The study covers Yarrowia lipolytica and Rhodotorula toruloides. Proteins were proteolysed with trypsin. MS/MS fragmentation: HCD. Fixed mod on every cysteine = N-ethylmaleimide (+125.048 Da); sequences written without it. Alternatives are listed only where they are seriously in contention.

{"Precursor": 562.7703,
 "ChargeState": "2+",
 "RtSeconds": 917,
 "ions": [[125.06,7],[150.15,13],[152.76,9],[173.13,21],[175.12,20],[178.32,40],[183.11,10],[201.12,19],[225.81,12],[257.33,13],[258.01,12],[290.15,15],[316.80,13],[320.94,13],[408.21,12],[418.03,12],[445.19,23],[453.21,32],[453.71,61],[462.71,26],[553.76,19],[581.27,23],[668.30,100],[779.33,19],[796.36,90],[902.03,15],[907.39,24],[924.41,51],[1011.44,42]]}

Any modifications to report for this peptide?
No, nothing to report.

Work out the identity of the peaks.
668.30 y(5), 796.36 y(6), 453.71 y(7)-H2O^2, 924.41 y(7), 1011.44 y(8), 453.21 y(3), 462.71 y(7)^2, 907.39 y(7)-NH3, 581.27 y(4), 173.13 a(2), 175.12 y(1), 553.76 parent-H2O^2, 779.33 y(6)-NH3, 201.12 b(2), 290.15 y(2), 183.11 b(2)-H2O

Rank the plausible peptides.
1. LSQQSQYDR (99%)

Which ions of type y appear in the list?
y1, y2, y3, y4, y5, y6, y7 and y8.

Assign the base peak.
m/z 668.30 is identified as y(5), representing the last 5 residues (SQYDR), charge 1+.